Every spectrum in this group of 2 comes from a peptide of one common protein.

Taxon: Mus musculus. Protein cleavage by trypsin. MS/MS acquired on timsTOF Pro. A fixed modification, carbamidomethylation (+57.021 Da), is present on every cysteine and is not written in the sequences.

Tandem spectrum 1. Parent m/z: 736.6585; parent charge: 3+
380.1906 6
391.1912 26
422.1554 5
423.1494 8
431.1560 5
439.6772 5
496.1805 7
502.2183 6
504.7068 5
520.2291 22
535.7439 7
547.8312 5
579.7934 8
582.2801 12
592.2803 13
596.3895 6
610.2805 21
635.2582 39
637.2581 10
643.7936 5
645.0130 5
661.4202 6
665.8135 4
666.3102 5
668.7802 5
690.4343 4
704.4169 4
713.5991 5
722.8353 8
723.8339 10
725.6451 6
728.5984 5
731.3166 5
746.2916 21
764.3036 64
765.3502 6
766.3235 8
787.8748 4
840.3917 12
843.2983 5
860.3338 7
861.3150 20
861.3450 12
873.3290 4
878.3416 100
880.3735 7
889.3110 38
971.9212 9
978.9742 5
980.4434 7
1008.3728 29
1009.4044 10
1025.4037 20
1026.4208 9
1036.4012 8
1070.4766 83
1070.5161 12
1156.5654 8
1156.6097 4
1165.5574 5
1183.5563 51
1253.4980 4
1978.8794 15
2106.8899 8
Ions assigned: internal ELH = 380.1906 | y3 = 391.1912 | y7-NH3^2 = 431.1560 | y7^2 = 439.6772 | y4-H2O = 502.2183 | y4 = 520.2291 | b9^2 = 535.7439 | a5 = 582.2801 | b10^2 = 592.2803 | b5 = 610.2805 | y5 = 635.2582 | b11^2 = 665.8135 | b11^2+i = 666.3102 | y11-H2O^2 = 668.7802 | b12^2 = 722.8353 | y6-H2O = 746.2916 | y6 = 764.3036 | y7-H2O = 860.3338 | y7-NH3 = 861.3150 | y7 = 878.3416 | y16-H2O^2 = 980.4434 | y8-NH3 = 1008.3728 | y8 = 1025.4037 | b9 = 1070.4766 | b10-H2O = 1165.5574 | b10 = 1183.5563 | y10 = 1253.4980 | y17 = 2106.8899
First choice: TEELHPFTDIFNEDETDR, 99%

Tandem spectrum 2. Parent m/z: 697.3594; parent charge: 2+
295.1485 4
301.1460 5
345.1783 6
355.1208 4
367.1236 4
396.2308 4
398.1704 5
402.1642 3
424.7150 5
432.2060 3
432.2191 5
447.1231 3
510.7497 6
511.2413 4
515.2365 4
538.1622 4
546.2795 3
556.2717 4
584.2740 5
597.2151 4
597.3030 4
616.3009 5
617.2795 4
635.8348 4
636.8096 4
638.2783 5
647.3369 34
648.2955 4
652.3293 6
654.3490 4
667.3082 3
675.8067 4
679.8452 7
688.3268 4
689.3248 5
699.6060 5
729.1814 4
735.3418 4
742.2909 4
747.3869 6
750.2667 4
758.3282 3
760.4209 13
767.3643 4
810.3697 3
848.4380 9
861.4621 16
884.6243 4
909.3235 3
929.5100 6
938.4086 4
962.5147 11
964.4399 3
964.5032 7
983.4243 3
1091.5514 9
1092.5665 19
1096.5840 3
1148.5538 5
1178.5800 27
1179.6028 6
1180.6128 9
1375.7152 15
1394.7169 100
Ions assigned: internal KSE = 345.1783 | internal TGDQ = 402.1642 | b8^2 = 424.7150 | b4 = 432.2060 | b10^2 = 510.7497 | b5-H2O = 515.2365 | y5 = 546.2795 | b6-H2O = 616.3009 | b6-NH3 = 617.2795 | y6 = 647.3369 | b7 = 747.3869 | y7 = 760.4209 | b8 = 848.4380 | y8 = 861.4621 | y9 = 962.5147 | y10 = 1091.5514 | b11 = 1148.5538 | y11 = 1178.5800
First choice: SKSETTITGDQVK, 99%

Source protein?
Adenylate kinase 9 (Ak9, G3UYQ4).